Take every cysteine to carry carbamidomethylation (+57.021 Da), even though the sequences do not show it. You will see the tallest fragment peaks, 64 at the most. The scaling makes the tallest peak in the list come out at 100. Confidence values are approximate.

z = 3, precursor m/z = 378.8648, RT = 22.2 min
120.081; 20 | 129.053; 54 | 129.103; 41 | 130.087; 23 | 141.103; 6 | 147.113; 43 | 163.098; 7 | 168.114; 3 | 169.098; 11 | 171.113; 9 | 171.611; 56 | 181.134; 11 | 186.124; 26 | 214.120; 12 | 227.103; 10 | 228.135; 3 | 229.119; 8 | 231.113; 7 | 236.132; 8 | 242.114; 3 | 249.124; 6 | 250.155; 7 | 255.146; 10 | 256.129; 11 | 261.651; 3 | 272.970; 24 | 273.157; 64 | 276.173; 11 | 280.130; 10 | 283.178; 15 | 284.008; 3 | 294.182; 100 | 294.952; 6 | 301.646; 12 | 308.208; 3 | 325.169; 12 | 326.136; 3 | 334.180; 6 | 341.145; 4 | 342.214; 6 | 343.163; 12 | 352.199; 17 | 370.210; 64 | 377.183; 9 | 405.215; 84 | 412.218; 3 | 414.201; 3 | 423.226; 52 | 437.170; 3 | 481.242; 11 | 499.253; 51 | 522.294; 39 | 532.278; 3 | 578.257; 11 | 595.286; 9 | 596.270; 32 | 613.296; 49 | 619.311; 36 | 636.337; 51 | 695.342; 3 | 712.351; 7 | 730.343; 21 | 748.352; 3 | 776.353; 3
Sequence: KGSPENVEFK
Match probability: 0.99
Mods: none | Elemental formula: C50H79N13O17 | Calculated mass: 1133.5717 Da | Error: +0.8 ppm | Matched intensity: 73% | Bond coverage: 8 of 9 | Organism: Homo sapiens | Stretches of unproven order: K1-G2
Peak identities:
imm(F): 120.08
y1-H2O: 129.10
y1-NH3: 130.09
y1: 147.11
b2-H2O: 168.11
b2-NH3: 169.10
b2: 186.12
internal NV: 214.12
internal PE: 227.10
internal VE: 229.12
internal GSP: 242.11
b3-H2O: 255.15
b3-NH3: 256.13
y4^2+: 261.65
b3: 273.16
y2-H2O: 276.17
y2: 294.18
internal PEN: 341.15
a4: 342.21
internal ENV: 343.16
b4-H2O: 352.20
b4: 370.21
y3-H2O: 405.22
y3: 423.23
b5-H2O: 481.24
b5: 499.25
y4: 522.29
b6-H2O: 595.29
b6-NH3: 596.27
b6: 613.30
y5-NH3: 619.31
y5: 636.34
b7-NH3: 695.34
y6-NH3: 748.35

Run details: The sample was prepared from Homo sapiens. Proteins were proteolysed with trypsin. Fragmentation mode: HCD.